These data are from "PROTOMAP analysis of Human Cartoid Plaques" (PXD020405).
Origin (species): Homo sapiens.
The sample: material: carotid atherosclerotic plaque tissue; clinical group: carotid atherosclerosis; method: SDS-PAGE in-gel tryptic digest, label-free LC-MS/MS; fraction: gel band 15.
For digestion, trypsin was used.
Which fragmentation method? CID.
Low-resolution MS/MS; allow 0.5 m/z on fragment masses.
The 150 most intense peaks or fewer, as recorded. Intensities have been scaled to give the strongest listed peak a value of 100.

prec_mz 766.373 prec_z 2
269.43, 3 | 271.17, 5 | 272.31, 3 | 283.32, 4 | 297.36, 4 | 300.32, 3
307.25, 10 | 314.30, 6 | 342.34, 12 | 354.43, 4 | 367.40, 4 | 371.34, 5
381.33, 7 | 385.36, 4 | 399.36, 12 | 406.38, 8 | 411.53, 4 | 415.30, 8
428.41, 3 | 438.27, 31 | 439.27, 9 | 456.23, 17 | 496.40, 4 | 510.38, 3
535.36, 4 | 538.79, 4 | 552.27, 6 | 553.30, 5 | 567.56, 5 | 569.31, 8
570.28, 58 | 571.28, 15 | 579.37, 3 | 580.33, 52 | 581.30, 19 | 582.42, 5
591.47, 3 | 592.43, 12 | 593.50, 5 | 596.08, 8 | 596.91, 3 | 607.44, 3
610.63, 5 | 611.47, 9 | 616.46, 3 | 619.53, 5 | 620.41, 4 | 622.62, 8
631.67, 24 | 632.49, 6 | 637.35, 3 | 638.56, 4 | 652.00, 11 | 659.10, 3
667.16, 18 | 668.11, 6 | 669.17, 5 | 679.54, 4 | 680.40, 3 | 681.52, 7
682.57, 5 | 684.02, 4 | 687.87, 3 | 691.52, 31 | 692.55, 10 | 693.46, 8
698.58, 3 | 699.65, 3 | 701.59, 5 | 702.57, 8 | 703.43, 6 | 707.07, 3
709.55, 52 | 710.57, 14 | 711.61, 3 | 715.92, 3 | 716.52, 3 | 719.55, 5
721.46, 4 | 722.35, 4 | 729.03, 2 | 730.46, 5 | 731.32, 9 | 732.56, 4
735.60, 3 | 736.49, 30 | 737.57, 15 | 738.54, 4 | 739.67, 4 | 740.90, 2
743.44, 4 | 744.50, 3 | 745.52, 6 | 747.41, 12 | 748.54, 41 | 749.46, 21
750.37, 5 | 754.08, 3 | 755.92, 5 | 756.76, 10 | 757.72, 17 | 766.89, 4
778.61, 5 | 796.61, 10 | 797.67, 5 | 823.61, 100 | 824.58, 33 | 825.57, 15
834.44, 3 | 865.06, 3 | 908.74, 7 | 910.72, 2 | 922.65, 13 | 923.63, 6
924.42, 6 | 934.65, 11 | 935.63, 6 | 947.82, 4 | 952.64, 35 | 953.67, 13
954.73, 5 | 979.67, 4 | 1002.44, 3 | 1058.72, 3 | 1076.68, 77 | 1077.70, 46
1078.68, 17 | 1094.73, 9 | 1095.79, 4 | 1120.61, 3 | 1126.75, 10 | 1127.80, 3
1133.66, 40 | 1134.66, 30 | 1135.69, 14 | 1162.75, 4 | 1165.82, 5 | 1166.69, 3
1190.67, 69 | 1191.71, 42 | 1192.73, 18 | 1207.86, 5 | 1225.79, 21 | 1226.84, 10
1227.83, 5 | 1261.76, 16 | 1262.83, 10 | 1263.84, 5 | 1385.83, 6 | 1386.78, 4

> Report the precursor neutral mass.
1530.731 Da, calculated as (m/z − 1.00728) × 2.

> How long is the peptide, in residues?
It contains 17 residues.

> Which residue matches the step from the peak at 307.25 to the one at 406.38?
Gap of 99.13 observed, consistent with residue mass 99.07 for valine (V).

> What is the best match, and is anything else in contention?
AGAAAGGPGVSGVC[+71.0371]VC[+57.0215]K, high

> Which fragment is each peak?
307.25,y2
406.38,y3
580.33,y4
679.54,y5
736.49,y6
823.61,y7
922.65,y8
979.67,y9
1076.68,y10
1133.66,y11
1190.67,y12
596.08,y12 2+
1261.76,y13
631.67,y13 2+
667.16,y14 2+
342.34,b5
399.36,b6
456.23,b7
709.55,b10
796.61,b11
952.64,b13
1126.75,b14
1225.79,b15
1058.72,y10-H2O
381.33,b6-H2O
438.27,b7-H2O
535.36,b8-H2O
592.43,b9-H2O
691.52,b10-H2O
778.61,b11-H2O
934.65,b13-H2O
314.30,a5
371.34,a6
428.41,a7
757.72,parent-H2O 2+
439.27,b7-H2O isotope
581.30,y4 isotope
593.50,b9-H2O isotope
692.55,b10-H2O isotope
710.57,b10 isotope
737.57,y6 isotope
797.67,b11 isotope
824.58,y7 isotope
923.63,y8 isotope
935.63,b13-H2O isotope
953.67,b13 isotope
1077.70,y10 isotope
1127.80,b14 isotope
1134.66,y11 isotope
1191.71,y12 isotope
1226.84,b15 isotope
1262.83,y13 isotope